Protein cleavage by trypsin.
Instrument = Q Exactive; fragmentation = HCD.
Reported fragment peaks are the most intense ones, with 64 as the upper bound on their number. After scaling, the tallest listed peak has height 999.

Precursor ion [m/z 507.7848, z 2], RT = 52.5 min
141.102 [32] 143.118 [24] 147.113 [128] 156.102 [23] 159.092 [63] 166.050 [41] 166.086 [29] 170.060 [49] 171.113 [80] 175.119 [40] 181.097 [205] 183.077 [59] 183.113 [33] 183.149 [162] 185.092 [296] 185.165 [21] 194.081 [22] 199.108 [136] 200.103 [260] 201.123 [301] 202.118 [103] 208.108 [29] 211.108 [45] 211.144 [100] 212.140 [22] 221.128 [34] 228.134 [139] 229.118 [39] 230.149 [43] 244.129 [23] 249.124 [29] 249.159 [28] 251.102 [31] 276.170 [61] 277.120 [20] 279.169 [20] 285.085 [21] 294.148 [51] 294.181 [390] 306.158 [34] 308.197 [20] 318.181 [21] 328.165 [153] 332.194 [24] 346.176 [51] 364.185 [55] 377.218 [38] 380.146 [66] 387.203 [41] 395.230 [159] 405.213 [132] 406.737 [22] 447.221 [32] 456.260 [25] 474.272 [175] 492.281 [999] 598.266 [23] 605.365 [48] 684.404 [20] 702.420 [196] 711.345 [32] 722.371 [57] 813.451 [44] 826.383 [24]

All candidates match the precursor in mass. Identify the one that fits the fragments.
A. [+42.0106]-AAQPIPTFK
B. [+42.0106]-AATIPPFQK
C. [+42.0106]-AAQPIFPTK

Which one? A, [+42.0106]-AAQPIPTFK. b and y ions matched in the spectrum: 7 for A, 2 for B and 5 for C.

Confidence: 99%
Peaks accounted for:
492.281 → y4
294.181 → y2
185.092 → b2
200.103 → int(AQ)
181.097 → int(PT-18)
702.420 → y6
474.272 → y4-18
183.149 → int(PI-28)
395.230 → y3
328.165 → int(PTF-18)
199.108 → int(PT)
147.113 → y1
211.144 → int(PI)
171.113 → int(PT-28)
276.170 → y2-18
346.176 → int(PTF)
605.365 → y5
813.451 → y7-17
377.218 → y3-18
221.128 → int(TF-28)
249.124 → int(TF)
406.737 → y7-18^2
684.404 → y6-18
308.197 → int(PIP)